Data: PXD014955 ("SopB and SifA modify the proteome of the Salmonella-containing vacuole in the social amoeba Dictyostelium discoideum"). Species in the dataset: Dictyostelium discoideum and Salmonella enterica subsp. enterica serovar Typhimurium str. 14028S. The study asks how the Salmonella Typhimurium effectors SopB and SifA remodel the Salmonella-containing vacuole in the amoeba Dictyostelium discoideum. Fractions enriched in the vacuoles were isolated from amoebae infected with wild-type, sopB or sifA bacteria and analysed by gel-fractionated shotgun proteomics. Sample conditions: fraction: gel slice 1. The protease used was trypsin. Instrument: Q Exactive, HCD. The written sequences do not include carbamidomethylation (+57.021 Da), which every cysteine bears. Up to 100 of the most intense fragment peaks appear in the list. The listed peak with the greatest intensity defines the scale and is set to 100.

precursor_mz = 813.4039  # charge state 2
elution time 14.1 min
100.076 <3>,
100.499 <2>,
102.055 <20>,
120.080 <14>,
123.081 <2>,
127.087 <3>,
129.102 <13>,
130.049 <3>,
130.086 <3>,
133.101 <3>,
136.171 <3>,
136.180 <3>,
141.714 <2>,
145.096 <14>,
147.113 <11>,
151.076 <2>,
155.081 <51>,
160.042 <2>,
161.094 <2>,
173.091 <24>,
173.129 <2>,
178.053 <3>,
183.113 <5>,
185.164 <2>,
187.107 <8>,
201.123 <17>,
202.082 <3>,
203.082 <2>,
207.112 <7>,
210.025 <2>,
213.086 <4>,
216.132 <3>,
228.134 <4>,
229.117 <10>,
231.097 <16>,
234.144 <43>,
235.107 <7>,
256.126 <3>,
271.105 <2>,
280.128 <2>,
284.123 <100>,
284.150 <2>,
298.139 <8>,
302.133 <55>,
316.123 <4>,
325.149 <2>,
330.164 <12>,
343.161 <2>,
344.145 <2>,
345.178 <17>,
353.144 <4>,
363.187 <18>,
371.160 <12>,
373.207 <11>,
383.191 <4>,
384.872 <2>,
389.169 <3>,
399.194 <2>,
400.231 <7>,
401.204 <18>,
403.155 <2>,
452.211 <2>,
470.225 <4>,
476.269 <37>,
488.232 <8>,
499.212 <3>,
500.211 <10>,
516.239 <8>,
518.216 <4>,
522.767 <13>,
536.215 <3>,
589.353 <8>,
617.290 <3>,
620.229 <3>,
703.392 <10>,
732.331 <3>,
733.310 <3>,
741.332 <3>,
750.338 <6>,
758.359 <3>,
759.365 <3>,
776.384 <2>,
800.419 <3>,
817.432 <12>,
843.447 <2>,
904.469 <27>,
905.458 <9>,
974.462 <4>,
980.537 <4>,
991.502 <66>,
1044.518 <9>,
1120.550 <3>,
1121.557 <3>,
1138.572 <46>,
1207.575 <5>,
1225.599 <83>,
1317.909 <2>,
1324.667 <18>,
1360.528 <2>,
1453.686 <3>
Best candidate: ATEVSFSSNNILESK
Chance of being right: 99%
Modified residues: none
Error: -0.7 ppm
Explained intensity: 80%
Bond coverage: 13 of 14
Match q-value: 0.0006
Protein: Ubiquitin domain-containing protein (DDB_G0269462, Q55DZ2)
Position in protein: 594-608
Residues whose order the peaks leave open: A1-T2
Assignments:
- 102.055: immonium E
- 120.080: immonium F
- 129.102: y1-H2O
- 130.086: y1-NH3
- 145.096: a2
- 147.113: y1
- 155.081: b2-H2O
- 173.091: b2
- 187.107: internal VS
- 201.123: internal EV-CO
- 202.082: internal SN
- 207.112: internal SF-CO
- 213.086: internal TE-H2O
- 216.132: y2-H2O
- 228.134: internal NI
- 229.117: internal EV
- 231.097: internal TE
- 234.144: y2
- 235.107: internal SF
- 284.123: b3-H2O
- 302.133: b3
- 316.123: internal SNN
- 330.164: internal TEV
- 345.178: y3-H2O
- 363.187: y3
- 373.207: a4
- 383.191: b4-H2O
- 401.204: b4
- 403.155: internal SSNN
- 470.225: b5-H2O
- 476.269: y4
- 488.232: b5
- 589.353: y5
- 617.290: b6-H2O
- 703.392: y6
- 800.419: y7-NH3
- 817.432: y7
- 904.469: y8
- 991.502: y9
- 1120.550: y10-H2O
- 1121.557: y10-H2O 13C
- 1138.572: y10
- 1225.599: y11
- 1324.667: y12